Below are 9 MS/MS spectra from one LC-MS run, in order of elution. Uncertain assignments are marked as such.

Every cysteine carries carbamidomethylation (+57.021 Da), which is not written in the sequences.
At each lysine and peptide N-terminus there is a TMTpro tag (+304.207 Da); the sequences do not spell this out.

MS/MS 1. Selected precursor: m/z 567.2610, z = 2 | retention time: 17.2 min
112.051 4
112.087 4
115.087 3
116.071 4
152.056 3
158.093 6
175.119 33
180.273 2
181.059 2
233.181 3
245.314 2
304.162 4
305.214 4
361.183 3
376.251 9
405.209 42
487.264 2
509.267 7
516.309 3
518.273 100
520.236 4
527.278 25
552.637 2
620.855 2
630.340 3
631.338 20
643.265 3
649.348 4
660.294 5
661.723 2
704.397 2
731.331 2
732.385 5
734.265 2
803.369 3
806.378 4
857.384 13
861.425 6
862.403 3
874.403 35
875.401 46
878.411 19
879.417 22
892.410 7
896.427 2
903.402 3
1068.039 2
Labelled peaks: prec-H3PO4^2 at 518.27, y3 at 405.21, y1 at 175.12, b4-H3PO4 at 631.34, b1 at 376.25, y1-NH3 at 158.09, b6-H3PO4 at 861.43, b5-H3PO4 at 732.39, y6-H3PO4 at 660.29, cleaved tag at 305.21, Imm-R-NH3 at 112.09, y4 at 520.24, y2 at 304.16, b3-H3PO4 at 516.31
Sequences that fit: {"AAS(ph)DTER": "90%"}
Modifications: phosphorylation on S3; Calculated mass: 1132.5086 Da; Share of listed intensity explained: 50%; Backbone bonds with an ion: 5 of 6

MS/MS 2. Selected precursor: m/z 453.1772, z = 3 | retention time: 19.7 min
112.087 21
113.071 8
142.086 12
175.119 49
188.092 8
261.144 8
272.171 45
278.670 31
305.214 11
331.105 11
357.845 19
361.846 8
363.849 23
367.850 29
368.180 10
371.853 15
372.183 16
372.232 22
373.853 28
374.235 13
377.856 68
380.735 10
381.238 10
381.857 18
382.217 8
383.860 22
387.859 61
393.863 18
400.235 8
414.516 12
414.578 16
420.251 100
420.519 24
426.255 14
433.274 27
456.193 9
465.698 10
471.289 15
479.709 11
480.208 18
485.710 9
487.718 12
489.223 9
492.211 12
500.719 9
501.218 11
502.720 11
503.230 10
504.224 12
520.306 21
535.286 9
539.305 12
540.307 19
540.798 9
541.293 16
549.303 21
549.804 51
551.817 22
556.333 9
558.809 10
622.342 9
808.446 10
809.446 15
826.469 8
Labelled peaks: -
Sequences that fit: unknown

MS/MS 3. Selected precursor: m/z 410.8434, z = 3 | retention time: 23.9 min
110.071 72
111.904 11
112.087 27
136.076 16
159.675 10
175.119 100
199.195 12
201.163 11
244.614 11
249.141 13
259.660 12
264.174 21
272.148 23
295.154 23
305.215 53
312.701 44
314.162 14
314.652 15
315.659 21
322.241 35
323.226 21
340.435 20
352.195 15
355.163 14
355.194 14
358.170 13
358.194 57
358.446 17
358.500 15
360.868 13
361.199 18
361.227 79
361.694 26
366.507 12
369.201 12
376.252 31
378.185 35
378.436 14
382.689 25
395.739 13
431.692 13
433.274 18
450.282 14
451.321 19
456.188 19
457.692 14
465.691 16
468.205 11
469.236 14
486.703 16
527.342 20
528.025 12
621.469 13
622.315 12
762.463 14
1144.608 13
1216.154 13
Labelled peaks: -
Sequences that fit: unidentified

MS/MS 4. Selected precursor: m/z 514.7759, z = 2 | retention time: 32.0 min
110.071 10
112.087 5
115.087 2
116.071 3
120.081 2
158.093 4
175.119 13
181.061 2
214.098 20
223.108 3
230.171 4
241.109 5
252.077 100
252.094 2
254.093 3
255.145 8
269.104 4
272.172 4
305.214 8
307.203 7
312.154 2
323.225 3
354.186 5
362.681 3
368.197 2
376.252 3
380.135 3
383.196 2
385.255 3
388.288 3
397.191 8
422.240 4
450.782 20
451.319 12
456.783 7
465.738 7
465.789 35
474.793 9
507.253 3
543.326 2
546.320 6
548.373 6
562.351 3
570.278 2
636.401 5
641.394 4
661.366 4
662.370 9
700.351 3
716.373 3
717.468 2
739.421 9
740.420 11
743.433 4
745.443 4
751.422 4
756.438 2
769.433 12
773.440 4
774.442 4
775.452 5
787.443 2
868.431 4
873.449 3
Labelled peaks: -
Sequences that fit: no reliable match

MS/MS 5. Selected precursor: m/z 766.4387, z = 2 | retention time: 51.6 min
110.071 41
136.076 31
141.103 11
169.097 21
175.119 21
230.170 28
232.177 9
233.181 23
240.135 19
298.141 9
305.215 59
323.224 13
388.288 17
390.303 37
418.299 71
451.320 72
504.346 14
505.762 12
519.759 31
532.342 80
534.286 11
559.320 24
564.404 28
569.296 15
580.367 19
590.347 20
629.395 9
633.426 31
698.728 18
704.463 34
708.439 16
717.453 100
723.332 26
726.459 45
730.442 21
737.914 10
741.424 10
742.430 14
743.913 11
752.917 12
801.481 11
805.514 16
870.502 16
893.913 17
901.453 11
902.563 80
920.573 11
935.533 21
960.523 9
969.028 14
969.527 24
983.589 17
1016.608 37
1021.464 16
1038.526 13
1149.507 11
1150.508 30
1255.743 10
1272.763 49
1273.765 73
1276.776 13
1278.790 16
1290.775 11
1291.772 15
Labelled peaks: prec-H3PO4^2 at 717.45, y6-H3PO4 at 902.56, b2 at 532.34, y1 at 451.32, b1 at 418.30, cleaved tag at 305.22, y7-H3PO4 at 1016.61, a1 at 390.30, y4-H3PO4 at 704.46, y3-H3PO4 at 633.43, y2 at 564.40, b4 at 730.44, b7-H3PO4 at 983.59, b6-H3PO4 at 870.50, y5-H3PO4 at 805.51, a2 at 504.35, b5 at 801.48, b3 at 629.40
Sequences that fit: {"INPTAS(ph)LK": "98%"}
Modifications: phosphorylation on S6; Calculated mass: 1530.8668 Da; Share of listed intensity explained: 45%; Backbone bonds with an ion: 7 of 7

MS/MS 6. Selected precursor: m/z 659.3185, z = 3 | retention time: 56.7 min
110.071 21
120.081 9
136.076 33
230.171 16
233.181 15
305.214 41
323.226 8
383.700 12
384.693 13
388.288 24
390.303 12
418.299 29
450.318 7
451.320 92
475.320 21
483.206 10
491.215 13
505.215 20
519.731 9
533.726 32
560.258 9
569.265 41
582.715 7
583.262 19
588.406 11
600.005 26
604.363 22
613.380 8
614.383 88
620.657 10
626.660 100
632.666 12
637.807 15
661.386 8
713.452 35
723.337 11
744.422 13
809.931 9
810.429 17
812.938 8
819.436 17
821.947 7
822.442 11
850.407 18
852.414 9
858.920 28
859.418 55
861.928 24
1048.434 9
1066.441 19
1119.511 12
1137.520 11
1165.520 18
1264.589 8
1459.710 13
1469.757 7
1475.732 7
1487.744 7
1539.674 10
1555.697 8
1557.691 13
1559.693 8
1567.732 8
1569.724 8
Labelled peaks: -
Sequences that fit: not identified

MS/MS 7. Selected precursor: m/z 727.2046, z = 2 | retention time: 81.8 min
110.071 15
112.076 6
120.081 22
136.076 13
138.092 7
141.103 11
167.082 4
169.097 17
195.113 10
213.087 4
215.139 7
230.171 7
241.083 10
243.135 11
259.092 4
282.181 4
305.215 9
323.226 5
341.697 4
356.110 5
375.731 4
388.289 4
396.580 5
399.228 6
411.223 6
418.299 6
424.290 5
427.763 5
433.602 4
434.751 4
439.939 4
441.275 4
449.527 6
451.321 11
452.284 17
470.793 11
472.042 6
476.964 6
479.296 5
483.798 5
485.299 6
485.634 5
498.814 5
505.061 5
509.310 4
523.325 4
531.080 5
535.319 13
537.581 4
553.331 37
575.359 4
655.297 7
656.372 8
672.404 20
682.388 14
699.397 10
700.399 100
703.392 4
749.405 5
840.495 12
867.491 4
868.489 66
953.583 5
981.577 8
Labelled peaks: -
Sequences that fit: none found

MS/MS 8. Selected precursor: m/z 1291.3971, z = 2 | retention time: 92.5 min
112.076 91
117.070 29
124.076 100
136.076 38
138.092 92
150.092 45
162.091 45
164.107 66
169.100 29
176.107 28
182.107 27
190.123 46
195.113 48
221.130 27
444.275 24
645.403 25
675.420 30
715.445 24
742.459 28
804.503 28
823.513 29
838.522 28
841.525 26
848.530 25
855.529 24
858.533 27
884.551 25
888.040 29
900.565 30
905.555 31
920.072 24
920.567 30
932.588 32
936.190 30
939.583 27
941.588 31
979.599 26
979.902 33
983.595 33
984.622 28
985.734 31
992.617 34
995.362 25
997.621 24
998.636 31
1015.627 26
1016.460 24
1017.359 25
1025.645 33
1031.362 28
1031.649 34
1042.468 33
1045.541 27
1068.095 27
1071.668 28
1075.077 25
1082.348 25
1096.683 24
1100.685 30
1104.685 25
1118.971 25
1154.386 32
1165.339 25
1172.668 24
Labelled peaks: -
Sequences that fit: unknown

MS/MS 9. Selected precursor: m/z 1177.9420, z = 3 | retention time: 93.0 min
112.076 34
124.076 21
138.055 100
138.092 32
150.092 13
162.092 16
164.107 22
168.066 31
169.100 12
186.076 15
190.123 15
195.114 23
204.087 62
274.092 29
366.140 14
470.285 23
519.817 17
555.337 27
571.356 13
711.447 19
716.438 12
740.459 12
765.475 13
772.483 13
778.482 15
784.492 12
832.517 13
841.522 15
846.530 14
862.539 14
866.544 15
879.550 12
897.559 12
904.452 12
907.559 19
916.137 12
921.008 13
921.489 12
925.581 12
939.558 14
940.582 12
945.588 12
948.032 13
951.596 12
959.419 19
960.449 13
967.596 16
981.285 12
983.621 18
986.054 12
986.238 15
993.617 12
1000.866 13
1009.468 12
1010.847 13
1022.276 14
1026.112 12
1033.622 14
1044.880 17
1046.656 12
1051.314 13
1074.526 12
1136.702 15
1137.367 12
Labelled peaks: -
Sequences that fit: unassigned

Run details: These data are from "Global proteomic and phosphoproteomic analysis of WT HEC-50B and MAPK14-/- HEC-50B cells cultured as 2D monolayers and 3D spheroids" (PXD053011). Origin (species): Homo sapiens. Recorded for this sample: strain: HEC-50B; material: cells; time: 12 days culture; extract: phosphopeptides (Fe-NTA enrichment); mixed conditions: wild type and MAPK14 knockout, 2D monolayer and 3D spheroid; fraction: 2. The proteins were cleaved with trypsin. Acquired on Orbitrap Exploris 480 with HCD.